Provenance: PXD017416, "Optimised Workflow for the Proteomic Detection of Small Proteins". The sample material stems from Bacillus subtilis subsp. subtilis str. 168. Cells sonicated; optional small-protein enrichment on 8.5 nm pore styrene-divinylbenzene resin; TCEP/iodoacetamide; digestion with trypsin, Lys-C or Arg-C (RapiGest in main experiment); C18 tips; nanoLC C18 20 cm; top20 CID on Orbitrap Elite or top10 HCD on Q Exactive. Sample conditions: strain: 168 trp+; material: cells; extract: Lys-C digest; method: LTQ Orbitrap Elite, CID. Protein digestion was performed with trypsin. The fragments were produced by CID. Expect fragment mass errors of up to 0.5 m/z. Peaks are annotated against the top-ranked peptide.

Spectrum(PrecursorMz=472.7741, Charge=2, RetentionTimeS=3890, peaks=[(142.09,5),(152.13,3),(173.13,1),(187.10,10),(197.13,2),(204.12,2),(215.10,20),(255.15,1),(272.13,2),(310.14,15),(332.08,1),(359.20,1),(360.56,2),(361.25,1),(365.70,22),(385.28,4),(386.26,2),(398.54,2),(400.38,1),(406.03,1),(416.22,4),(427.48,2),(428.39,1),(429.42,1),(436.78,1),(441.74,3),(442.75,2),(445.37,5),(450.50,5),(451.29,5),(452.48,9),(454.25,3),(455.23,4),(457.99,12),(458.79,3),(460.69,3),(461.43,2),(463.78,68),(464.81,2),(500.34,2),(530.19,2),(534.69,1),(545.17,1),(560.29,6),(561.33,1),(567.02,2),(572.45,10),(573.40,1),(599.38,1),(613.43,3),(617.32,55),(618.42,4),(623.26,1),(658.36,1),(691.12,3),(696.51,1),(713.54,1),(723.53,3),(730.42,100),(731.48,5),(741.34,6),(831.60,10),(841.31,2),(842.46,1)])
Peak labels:
730.42 y7
463.78 precursor-H2O^2
617.32 y6
365.70 y7^2
215.10 b2
310.14 b3-H2O
831.60 y8
187.10 a2 or y2-NH3
560.29 y5
741.34 b7
445.37 y4
731.48 y7 13C
385.28 b4
618.42 y6 13C
416.22 y8^2
723.53 b7-H2O
613.43 b6
204.12 y2
386.26 b4 13C
561.33 y5 13C
Sequence: LTIGDLQGK
Certainty: high, 99%
Not ruled out: -
Elemental formula: C41H73N11O14 | Error: -0.2 ppm | Bonds covered: 7 of 8 | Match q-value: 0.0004 | Protein match: UDP-N-acetylmuramate--L-alanine ligase (murC, P40778) | Position in protein: 381-389 | Precursor neutral mass: 943.534 Da